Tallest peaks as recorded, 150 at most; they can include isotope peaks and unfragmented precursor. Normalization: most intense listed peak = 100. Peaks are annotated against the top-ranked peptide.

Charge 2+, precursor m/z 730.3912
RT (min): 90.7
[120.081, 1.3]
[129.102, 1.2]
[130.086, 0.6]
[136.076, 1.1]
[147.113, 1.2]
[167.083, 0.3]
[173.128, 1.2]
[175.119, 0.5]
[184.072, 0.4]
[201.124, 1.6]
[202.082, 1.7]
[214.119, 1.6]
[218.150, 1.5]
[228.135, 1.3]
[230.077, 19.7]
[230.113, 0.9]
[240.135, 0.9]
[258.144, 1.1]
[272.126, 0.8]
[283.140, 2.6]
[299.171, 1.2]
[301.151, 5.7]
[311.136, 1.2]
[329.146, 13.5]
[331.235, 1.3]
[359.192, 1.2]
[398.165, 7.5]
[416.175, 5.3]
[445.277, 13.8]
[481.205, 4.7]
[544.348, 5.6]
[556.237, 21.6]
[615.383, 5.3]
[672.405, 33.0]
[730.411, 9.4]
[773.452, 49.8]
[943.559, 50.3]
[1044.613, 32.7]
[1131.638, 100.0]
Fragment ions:
y1 147.113
y2 218.150
y3 331.235
y4 445.277
y5 544.348
y6 615.383
y7 672.405
y8 773.452
y10 943.559
y11 1044.613
y12 1131.638
b2 230.077
b3 329.146
b4 416.175
y1-18 129.102
y1-17 130.086
y2-17 201.124
b3-18 311.136
b4-18 398.165
b6-18 556.237
a2 202.082
a3 301.151
VN internal 214.119
NL internal 228.135
TGA internal 230.113
AVS-18 internal 240.135
AVS internal 258.144
NLA internal 299.171
AVST internal 359.192
Top hit: [+43.0058]-DAVSTGLTGAVNLAK (prob. 85%); else other (prob. 15%)
Molecular formula: C61H106N18O23; Calculated monoisotopic mass: 1458.7678 Da; Precursor error: +0.0 ppm; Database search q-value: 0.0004; Protein: Perilipin-4 (PLIN4, Q96Q06); Protein positions: 896-910; Organism: Homo sapiens; Order not fixed by the main ion series: D1-A2, G6-L7

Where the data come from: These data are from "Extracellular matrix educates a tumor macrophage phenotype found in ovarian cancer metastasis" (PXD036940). Source species: Homo sapiens. Experimental condition: clinical group: ovarian cancer metastasis; extract: ECM enrichment, urea solubilization, trypsin digest. The sample was digested using trypsin. Mass spectrometer used: Q Exactive.